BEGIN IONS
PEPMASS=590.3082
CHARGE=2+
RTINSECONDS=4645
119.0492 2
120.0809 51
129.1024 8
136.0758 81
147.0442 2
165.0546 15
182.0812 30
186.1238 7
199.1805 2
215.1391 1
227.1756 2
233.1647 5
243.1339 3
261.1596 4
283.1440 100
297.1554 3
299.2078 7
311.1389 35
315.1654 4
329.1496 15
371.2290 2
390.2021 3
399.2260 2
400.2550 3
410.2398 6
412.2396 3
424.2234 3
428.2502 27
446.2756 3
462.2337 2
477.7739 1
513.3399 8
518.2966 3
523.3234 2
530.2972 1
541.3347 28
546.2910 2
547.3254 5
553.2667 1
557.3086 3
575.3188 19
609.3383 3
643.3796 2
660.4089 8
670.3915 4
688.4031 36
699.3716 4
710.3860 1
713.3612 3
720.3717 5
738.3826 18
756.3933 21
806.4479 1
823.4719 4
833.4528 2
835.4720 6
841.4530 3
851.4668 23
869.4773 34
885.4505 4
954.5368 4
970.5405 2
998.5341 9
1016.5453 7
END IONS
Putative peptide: YFLGKEIFY (0.99)
Chemical formula: C61H82N10O14 | Matched intensity: 74% | Cleavages seen: 8 of 8 | From protein: Transcription factor Spi-C (SPIC, Q8N5J4) | Protein positions: 205-213 | Measured neutral mass: 1178.602 Da
Assigned peaks:
ion	m/z
y1	182.0812
y2	329.1496
y5	699.3716
y6	756.3933
y7	869.4773
y8	1016.5453
b2	311.1389
b3	424.2234
b5	609.3383
b6	738.3826
b7	851.4668
b8	998.5341
y4-H2O	553.2667
b6-H2O	720.3717
b7-H2O	833.4528
a2	283.1440
a6	710.3860
a7	823.4719
a8	970.5405
int(GK)	186.1238
int(EI-CO)	215.1391
int(FL-CO)	233.1647
int(EI)	243.1339
int(FL)	261.1596
int(GKE-H2O)	297.1554
int(LGK)	299.2078
int(GKE)	315.1654
int(KEI)	371.2290
int(EIF)	390.2021
int(LGKE)	428.2502
int(FLGK)	446.2756
int(KEIF)	518.2966
immonium F	120.0809
immonium Y	136.0758

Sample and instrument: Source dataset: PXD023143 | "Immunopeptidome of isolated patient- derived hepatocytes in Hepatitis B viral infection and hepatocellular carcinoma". Species of origin: Homo sapiens. The sample: extract: HLA-I bound peptides (immunoprecipitation). Was there a digestion step? No, the peptides were measured without protease treatment. Recorded with HCD fragmentation (instrument: Orbitrap Fusion Lumos).